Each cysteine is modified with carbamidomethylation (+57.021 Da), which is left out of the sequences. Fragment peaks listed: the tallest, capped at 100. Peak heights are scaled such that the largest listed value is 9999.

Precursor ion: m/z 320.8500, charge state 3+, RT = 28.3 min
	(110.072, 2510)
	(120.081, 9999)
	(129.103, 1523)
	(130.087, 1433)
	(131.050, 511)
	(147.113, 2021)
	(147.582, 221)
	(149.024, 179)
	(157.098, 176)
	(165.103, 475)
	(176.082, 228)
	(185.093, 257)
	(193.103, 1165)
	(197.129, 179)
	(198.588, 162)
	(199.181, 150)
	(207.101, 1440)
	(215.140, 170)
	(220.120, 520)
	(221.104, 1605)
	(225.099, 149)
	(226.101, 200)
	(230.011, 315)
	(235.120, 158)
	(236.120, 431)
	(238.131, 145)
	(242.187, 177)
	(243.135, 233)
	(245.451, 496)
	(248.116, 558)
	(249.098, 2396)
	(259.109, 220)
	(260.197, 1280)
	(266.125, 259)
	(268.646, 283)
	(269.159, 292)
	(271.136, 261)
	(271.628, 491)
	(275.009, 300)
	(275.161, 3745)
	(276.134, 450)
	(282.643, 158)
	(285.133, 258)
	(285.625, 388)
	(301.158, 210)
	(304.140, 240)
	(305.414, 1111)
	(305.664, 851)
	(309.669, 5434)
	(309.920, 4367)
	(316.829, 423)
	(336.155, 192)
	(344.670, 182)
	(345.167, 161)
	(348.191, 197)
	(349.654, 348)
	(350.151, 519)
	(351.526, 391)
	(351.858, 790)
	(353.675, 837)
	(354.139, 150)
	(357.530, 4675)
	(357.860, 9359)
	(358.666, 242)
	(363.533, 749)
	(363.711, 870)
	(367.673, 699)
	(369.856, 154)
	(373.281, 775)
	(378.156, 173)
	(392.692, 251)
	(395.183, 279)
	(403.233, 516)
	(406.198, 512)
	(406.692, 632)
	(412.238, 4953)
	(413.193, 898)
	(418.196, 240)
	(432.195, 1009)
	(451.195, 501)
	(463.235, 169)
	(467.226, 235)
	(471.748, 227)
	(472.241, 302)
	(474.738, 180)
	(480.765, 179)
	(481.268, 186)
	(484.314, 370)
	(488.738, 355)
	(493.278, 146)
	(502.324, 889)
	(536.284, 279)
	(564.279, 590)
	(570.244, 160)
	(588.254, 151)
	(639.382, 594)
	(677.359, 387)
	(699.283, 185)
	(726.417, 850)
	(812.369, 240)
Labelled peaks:
ion	m/z
y1 +K	147.113
y2 +L	260.197
y3 +L	373.281
y4 +E	502.324
y5 +H	639.382
y6 +S	726.417
y6++	363.711
y7++ +P	412.238
y7+++	275.161
b2 +HP	235.120
b5 +SHE	588.254
y1-H2O	129.103
y1-NH3	130.087
y2-H2O	242.187
y4-H2O	484.314
y7-H2O++	403.233
b3-H2O	304.140
b4-H2O++	221.104
b5-H2O	570.244
b5-H2O++	285.625
precursor++	480.765
internal SHE	354.139
internal PSHE	451.195
internal SHEL	467.226
internal HELL	493.278
internal PSHEL	564.279
internal PSHELL	677.359
immonium H	110.072
precursor++ isotope	481.268
Hits:
#1 HPSHELLK | probable
Mods: none; Precursor mass error: +9.7 ppm; Intensity explained: 31%; Cleavages seen: 7 of 7; Measured neutral mass: 959.528 Da

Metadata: The sample was obtained from Homo sapiens. MS2 fragmentation method: HCD.